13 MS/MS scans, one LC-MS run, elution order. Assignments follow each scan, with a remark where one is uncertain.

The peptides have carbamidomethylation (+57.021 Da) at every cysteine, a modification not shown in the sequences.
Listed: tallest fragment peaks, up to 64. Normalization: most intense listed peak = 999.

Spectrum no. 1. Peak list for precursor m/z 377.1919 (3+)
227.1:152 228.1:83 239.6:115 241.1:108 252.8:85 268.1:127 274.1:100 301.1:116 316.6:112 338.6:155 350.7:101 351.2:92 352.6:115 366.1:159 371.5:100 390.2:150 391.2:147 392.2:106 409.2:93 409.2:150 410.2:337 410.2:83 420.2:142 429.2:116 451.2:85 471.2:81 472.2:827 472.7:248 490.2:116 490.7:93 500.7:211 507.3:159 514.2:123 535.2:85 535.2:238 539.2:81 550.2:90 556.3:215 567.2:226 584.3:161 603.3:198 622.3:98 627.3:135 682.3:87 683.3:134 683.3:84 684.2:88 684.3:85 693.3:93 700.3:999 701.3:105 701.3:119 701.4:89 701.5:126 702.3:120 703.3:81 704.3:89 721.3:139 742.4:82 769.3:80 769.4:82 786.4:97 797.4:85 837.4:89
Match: WSRPGHFSR
Confidence: 99%
Alternatives: -
Formula: C51H72N18O12 | Backbone bonds with an ion: 6 of 8 | Order not shown by the fragments: F7-R9
Identified fragments:
  700.3 y6+
  472.2 y8++
  603.3 y5+
  584.3 b5+
  409.2 y3+
  721.3 b6+
  701.3 y6+ 13C
  350.7 y6++
  274.1 b2+

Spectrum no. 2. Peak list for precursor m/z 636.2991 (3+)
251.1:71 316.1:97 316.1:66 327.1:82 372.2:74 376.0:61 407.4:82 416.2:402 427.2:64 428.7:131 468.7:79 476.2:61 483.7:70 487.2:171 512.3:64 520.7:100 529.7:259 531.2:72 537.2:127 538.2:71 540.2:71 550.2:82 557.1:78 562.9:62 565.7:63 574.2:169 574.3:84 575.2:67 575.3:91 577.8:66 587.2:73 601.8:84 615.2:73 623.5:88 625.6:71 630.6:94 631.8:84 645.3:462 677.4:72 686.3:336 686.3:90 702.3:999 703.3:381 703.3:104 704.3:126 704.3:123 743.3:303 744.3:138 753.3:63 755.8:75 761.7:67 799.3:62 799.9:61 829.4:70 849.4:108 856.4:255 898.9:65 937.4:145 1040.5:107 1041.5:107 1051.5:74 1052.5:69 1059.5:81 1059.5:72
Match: YSHAQVGIDSFGASAPGDK
Confidence: 99%
Alternatives: -
Formula: C83H123N23O29 | Backbone bonds with an ion: 12 of 18 | Order not shown by the fragments: Y1-S2, H3-Q5, P16-K19
Identified fragments:
  702.3 y8+
  645.3 y7+
  416.2 y4+
  703.3 y8+ 13C
  686.3 b6+
  743.3 b7+
  529.7 b10++
  856.4 b8+
  487.2 y5+
  574.2 y6+
  744.3 b7+ 13C
  428.7 b8++
  849.4 y9+
  1040.5 b10-H2O+
  1041.5 b10-NH3+
  520.7 b10-H2O++
  630.6 precursor-H2O+++
  468.7 y10++
  1051.5 y11+
  372.2 b7++
  587.2 b5+
  251.1 b2+

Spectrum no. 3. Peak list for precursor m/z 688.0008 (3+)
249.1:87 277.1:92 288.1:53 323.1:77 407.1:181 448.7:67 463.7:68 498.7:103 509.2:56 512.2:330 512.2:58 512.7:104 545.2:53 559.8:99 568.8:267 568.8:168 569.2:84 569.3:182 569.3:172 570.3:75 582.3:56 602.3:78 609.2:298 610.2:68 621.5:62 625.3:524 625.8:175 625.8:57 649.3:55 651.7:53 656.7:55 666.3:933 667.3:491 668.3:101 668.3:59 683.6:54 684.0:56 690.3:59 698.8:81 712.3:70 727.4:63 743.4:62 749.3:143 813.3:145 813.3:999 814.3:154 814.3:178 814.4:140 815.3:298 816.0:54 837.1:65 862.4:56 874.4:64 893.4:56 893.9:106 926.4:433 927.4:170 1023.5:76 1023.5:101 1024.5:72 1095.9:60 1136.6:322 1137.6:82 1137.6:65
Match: YLM(ox)KSPTGEIIFGGETM(ox)R
Confidence: 90%
Alternatives: -
Formula: C90H144N22O29S2 | Backbone bonds with an ion: 7 of 17 | Order not shown by the fragments: Y1-L2, M3-S5, P6-E9, G14-R18
Identified fragments:
  813.3 y7+
  666.3 y6+
  625.3 b11++
  667.3 y6+ 13C
  926.4 y8+
  512.2 b9++
  1136.6 b10+
  609.2 y5+
  568.8 b10++
  407.1 y7++ or b3-NH3+
  927.4 y8+ 13C
  814.3 y7+ 13C
  893.9 y16++
  1023.5 b9+
  559.8 b10-H2O++
  277.1 b2+
  249.1 a2+
  1137.6 b10+ 13C
  698.8 b12++
  1024.5 b9+ 13C
  712.3 y13++
  610.2 y5+ 13C
  463.7 y8++
  727.4 b13++
  649.3 y6-NH3+

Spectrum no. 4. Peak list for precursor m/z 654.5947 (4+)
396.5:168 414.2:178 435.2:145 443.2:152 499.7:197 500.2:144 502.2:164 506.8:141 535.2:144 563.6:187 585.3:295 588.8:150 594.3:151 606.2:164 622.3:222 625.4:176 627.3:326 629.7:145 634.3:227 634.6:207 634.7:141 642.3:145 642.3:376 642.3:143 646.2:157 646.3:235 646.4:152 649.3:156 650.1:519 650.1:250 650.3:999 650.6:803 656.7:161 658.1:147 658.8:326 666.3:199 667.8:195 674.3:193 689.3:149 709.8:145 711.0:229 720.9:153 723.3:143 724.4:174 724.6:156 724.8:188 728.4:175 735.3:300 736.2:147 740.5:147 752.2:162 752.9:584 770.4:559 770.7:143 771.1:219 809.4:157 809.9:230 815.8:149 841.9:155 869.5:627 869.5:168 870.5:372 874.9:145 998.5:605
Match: EIKNGRLAM(ox)SAM(ox)LGLEVQSHITGK
Confidence: 90%
Alternatives: -
Formula: C110H191N33O36S2 | Backbone bonds with an ion: 7 of 23 | Order not shown by the fragments: E1-M12, S19-K24
Identified fragments:
  650.3 precursor-H2O++++
  869.5 y8+
  998.5 y9+
  752.9 b14++
  770.4 y7+
  642.3 y6+
  658.8 b18+++ or b12-H2O++
  667.8 b12++
  724.4 b13++
  809.4 b15++

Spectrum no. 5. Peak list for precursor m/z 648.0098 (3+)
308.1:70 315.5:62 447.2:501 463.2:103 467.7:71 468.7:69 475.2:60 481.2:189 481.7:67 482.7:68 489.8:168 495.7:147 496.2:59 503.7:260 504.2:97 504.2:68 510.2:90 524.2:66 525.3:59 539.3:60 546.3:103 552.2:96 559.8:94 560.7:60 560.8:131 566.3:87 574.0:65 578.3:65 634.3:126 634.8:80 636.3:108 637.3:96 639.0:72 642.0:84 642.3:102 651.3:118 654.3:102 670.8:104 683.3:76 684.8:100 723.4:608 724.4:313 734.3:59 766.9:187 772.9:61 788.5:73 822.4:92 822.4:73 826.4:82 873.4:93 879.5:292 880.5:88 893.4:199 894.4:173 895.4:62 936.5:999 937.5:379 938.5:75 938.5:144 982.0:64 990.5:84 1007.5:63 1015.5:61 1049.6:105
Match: AK(gg)PRRTASTAEGPAAESK
Confidence: 95%
Alternatives: -
Formula: C79H136N28O29 | Backbone bonds with an ion: 9 of 17 | Order not shown by the fragments: K2-P3, T9-A10, E11-G12, P13-A14, A15-K18
Identified fragments:
  936.5 y17++
  723.4 b5+
  724.4 b5+ 13C
  503.7 b14+++
  481.2 y10++
  766.9 y15++
  670.8 b12++
  559.8 y12++
  788.5 y8+
  524.2 y11++

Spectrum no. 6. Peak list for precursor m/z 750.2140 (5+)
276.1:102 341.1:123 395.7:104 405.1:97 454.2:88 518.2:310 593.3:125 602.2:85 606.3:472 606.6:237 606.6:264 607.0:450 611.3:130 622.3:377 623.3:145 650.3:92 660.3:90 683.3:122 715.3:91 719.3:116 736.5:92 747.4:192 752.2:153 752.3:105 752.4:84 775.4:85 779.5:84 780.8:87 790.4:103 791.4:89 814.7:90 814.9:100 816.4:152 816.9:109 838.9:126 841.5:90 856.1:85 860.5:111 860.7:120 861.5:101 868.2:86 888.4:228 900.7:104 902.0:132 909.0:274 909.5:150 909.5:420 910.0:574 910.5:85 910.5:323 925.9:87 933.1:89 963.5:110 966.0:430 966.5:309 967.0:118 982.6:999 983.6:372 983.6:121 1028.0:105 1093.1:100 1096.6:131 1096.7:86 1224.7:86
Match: VRPTPAPAAASTERLLWIPGVKAPEHLNNTLVGDR
Confidence: 90%
Alternatives: -
Formula: C167H272N50O48 | Backbone bonds with an ion: 10 of 34 | Order not shown by the fragments: V1-T4, A9-L16, P19-L27, T30-R35
Identified fragments:
  910.0 b17++
  606.3 y17+++
  607.0 b17+++
  622.3 b6+
  966.5 b18++
  909.0 y17++
  888.4 y8+
  816.4 b16++
  623.3 b6+ 13C
  719.3 b7+
  395.7 b8++
  790.4 b8+
  276.1 b5++
  660.3 y6+
  454.2 b4+

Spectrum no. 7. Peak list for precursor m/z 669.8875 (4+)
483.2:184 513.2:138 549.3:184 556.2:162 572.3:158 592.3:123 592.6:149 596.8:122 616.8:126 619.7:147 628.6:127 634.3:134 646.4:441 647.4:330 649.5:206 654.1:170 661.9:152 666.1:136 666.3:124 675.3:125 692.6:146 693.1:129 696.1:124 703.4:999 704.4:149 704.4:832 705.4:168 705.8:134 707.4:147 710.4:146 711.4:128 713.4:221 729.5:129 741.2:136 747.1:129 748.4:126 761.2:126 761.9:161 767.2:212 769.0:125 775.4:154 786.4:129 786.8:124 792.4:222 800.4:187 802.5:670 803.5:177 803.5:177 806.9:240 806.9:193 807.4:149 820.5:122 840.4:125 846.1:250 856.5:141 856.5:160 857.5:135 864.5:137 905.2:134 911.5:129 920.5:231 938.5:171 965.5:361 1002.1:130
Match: AAIEKVNGM(ox)LLKSLQVYVGPFVKR
Confidence: 90%
Alternatives: -
Formula: C123H206N32O32S | Backbone bonds with an ion: 8 of 23 | Order not shown by the fragments: A1-K5, V6-L11, K12-Q15, F21-R24
Identified fragments:
  703.4 y6+
  802.5 y7+
  646.4 y5+
  965.5 y8+
  806.9 b15++
  549.3 y4+
  803.5 y7+ 13C
  856.5 b16++
  704.4 y6+ 13C
  513.2 b5+
  761.2 y13++

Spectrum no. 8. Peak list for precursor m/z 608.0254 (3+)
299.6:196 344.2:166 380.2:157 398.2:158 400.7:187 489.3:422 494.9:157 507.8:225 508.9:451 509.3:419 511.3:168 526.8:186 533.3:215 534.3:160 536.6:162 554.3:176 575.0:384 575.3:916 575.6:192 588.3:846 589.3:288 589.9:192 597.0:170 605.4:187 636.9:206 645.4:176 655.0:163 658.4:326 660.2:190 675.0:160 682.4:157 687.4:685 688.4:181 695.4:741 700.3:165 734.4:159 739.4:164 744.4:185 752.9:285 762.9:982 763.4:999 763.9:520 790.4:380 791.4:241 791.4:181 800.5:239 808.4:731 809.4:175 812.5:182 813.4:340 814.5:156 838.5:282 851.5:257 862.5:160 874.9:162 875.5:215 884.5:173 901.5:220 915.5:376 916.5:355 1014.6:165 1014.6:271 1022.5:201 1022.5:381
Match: VPTPNVSIVDLVVKVDK
Confidence: 99%
Alternatives: -
Formula: C83H144N20O25 | Backbone bonds with an ion: 12 of 16 | Order not shown by the fragments: P4-N5, V6-S7, K14-D16
Identified fragments:
  763.4 y14++
  575.3 y16+++
  588.3 y5+
  695.4 b7+
  808.4 b8+
  687.4 y6+
  508.9 y14+++
  489.3 y4+
  509.3 b5+
  1022.5 b10+
  915.5 y8+
  813.4 y15++
  658.4 b13-H2O++
  589.3 y5+ 13C
  838.5 b16++
  1014.6 y9+
  800.5 y7+
  507.8 y9++
  400.7 y7++
  688.4 y6+ 13C
  809.4 b8+ 13C
  344.2 y3-NH3+ or y6++
  862.5 y16++

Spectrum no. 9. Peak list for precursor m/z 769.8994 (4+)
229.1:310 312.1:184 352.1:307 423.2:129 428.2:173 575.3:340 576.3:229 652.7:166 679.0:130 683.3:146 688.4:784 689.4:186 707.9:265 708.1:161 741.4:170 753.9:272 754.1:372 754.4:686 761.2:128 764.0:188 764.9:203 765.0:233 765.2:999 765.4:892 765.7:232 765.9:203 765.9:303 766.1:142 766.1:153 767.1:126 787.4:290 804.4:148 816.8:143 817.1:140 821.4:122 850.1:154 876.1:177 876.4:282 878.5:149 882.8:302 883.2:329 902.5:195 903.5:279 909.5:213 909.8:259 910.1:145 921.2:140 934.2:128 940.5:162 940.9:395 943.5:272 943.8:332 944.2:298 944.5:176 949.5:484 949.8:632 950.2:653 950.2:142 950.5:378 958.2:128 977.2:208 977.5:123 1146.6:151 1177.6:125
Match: M(ox)GFVYFKKAEEALKAVAM(ox)QDVLFSHGK
Confidence: 99%
Alternatives: -
Formula: C141H218N34O39S2 | Backbone bonds with an ion: 11 of 26 | Order not shown by the fragments: M1-F3, Y5-F6, K7-L13, K14-A17, S24-K27
Identified fragments:
  765.4 precursor-H2O++++
  688.4 y6+
  575.3 y5+
  352.1 b3+
  787.4 y7+
  876.4 y23+++
  909.5 y24+++
  902.5 y8+
  689.4 y6+ 13C
  428.2 y4+
  766.1 b13++
  683.3 b18+++
  423.2 a4+
  761.2 b6+
  1177.6 y10+
  977.5 y26+++ or b26+++

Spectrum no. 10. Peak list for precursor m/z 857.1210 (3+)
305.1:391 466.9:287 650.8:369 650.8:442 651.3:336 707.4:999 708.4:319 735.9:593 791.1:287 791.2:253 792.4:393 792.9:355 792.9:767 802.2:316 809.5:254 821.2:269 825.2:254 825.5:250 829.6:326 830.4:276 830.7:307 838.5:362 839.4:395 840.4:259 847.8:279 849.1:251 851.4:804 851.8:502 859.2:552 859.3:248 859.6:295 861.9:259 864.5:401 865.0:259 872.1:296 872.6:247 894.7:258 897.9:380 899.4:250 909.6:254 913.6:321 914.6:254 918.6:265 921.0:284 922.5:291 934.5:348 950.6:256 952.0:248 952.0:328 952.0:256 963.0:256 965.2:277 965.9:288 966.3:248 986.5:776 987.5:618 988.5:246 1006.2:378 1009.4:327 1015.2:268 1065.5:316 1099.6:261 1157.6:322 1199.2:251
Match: EVKNGRLAMLGMLGLFMQGFATGK
Confidence: 90%
Alternatives: -
Formula: C114H189N31O30S3 | Backbone bonds with an ion: 6 of 23 | Order not shown by the fragments: E1-M12, M17-A21, T22-K24
Identified fragments:
  707.4 b13++
  986.5 y9+
  792.9 b15++
  987.5 y9+ 13C
  735.9 b14++
  650.8 b12++
  839.4 y8+
  305.1 y3+
  922.5 b17-H2O++
  1015.2 b19-H2O++
  1099.6 y10+
  840.4 y8+ 13C

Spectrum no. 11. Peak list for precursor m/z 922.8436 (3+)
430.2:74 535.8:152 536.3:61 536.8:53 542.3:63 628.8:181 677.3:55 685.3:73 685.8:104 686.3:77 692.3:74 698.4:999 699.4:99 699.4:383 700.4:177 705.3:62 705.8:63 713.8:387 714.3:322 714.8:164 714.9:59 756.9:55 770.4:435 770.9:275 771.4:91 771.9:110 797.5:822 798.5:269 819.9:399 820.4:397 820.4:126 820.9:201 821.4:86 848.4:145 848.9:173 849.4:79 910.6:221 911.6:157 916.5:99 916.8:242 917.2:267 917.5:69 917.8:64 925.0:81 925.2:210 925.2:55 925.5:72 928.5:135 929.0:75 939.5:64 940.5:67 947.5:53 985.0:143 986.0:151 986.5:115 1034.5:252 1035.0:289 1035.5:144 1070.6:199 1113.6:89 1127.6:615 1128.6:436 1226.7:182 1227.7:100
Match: QGEIINGRWAMLGIVGCIVPELLAR picked at isotope +1
Confidence: 90%
Alternatives: -
Formula: C123H205N35O33S2 | Backbone bonds with an ion: 9 of 24 | Order not shown by the fragments: Q1-I5, N6-M11, L12-G13, P20-R25
Identified fragments:
  698.4 y6+
  797.5 y7+
  1127.6 y10+
  1128.6 y10+ 13C
  770.4 b14++
  819.9 b15++
  713.8 b13++
  1035.0 b19++
  798.5 y7+ 13C
  916.8 precursor-H2O+++
  910.6 y8+
  1070.6 y9+
  1226.7 y11+
  628.8 b11++
  848.9 b16++
  911.6 y8+ 13C
  535.8 y9++
  985.0 b18++
  928.5 b17++
  1227.7 y11+ 13C
  699.4 y6+ 13C
  1113.6 y20++
  940.5 y17-H2O++

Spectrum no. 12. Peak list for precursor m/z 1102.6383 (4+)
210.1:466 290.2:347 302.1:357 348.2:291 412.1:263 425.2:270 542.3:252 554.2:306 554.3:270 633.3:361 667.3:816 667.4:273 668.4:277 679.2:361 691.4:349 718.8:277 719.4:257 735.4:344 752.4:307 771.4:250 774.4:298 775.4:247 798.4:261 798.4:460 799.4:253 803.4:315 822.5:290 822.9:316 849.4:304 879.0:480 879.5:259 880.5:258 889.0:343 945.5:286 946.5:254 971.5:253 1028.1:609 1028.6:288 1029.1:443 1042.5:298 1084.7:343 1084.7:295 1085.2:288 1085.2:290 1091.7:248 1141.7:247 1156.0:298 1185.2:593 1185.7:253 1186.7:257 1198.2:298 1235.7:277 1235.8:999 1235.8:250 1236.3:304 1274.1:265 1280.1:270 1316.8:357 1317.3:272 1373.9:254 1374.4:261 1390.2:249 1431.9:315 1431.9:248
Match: EIESIILFFDQTIILYTSIINALIVGIIIIIRKWYNR
Confidence: 90%
Alternatives: -
Formula: C212H340N48O53 | Backbone bonds with an ion: 9 of 36 | Order not shown by the fragments: E1-L7, F9-L15, S18-I19, N21-L23, V25-R37
Identified fragments:
  1235.8 y21++
  667.3 b6-H2O+
  1028.1 y17++
  1185.2 y20++
  879.0 y14++
  798.4 b7+
  1316.8 y22++
  1084.7 y18++
  554.2 b5-H2O+
  822.5 y13++
  945.5 b8+
  799.4 b7+ 13C

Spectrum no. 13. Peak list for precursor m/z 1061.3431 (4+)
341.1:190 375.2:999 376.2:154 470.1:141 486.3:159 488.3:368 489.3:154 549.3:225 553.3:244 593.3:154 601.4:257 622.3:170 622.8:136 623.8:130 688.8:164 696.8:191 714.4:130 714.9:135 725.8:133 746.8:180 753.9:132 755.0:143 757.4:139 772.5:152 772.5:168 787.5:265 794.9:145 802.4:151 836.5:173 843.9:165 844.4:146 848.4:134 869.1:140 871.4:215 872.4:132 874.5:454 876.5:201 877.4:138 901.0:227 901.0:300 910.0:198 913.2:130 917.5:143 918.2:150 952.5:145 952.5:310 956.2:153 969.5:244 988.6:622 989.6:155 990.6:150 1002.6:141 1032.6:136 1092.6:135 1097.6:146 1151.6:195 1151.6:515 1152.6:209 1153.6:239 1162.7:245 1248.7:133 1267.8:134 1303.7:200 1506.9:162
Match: VLPGWGTAGIM(ox)LIFMTLFAIFLTIILEIYNSSVILDIK
Confidence: 45%
Alternatives: VLPGWGTAGIMLIFM(ox)TLFAIFLTIILEIYNSSVILDIK, probability 45%
Identified fragments, taking the likeliest candidate:
  375.2 y3+
  988.6 y9+
  1151.6 y10+
  874.5 y8+
  488.3 y4+
  952.5 b10+
  787.5 y7+
  601.4 y5+
  553.3 b5+
  1152.6 y10+ 13C
  1506.9 y13+
  989.6 y9+ 13C
  489.3 y4+ 13C
  376.2 y3+ 13C
  917.5 y16++
  753.9 y13++

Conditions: Sample species: Euglena gracilis. Recorded for this sample: strain: NIES-48; material: cells; treatment: aerobic; medium: nitrogen-free modified Cramer-Myers medium pH 3.5; extract: K-epsilon-GG ubiquitin remnant peptide enrichment; method: timsTOF HT, 60 min gradient, DDA. Protease: trypsin. Low-resolution MS/MS; allow 0.5 m/z on fragment masses.